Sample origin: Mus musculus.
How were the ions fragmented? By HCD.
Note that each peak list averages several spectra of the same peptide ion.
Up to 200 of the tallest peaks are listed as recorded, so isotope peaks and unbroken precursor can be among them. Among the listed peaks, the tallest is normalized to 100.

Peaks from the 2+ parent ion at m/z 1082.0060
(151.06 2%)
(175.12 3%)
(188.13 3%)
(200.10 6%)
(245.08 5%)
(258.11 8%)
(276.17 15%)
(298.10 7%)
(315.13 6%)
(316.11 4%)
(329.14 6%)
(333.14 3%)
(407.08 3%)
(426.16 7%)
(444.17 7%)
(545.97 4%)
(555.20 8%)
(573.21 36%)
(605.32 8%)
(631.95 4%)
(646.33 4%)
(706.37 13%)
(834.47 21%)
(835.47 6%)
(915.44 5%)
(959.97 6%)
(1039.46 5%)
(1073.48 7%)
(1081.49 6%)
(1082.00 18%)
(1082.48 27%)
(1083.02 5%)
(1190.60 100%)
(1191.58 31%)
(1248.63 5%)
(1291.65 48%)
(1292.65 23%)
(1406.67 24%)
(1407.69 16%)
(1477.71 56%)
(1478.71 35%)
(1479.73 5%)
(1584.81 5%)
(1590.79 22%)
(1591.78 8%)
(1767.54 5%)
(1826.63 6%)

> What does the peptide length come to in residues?
20 residues.

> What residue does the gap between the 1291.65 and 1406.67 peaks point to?
Gap: 115.02 | Match: aspartate (D) | Residue mass: 115.03

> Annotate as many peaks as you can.
175.12 [y1]; 200.10 [internal-AQ]; 245.08 [b2]; 258.11 [internal-QE]; 276.17 [y2]; 298.10 [b3-H2O]; 315.13 [internal-DAQ]; 316.11 [b3]; 329.14 [internal-AQE]; 426.16 [b4-H2O]; 444.17 [b4]; 555.20 [b5-H2O]; 573.21 [b5]; 605.32 [y5]; 646.33 [y12++]; 706.37 [y6]; 834.47 [y7]; 835.47 [y7 isotope]; 915.44 [y17-H2O++]; 959.97 [y18++]; 1073.48 [parent-NH3++]; 1082.00 [parent++]; 1190.60 [y11]; 1191.58 [y11 isotope]; 1291.65 [y12]; 1292.65 [y12 isotope]; 1406.67 [y13]; 1407.69 [y13 isotope]; 1477.71 [y14]; 1478.71 [y14 isotope]; 1479.73 [y14 2nd isotope]; 1590.79 [y15]; 1591.78 [y15 isotope]

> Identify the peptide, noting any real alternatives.
EDAQEIADTPSGDKTSLETR
Chance of being right: 99%

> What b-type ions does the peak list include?
b2, b3, b4 and b5.

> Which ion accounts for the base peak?
The peak at m/z 1190.60 is y11: the last 11 residues (PSGDKTSLETR), charge 1+.

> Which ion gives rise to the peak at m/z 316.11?
The peak at m/z 316.11 is b3: the first 3 residues (EDA), charge 1+.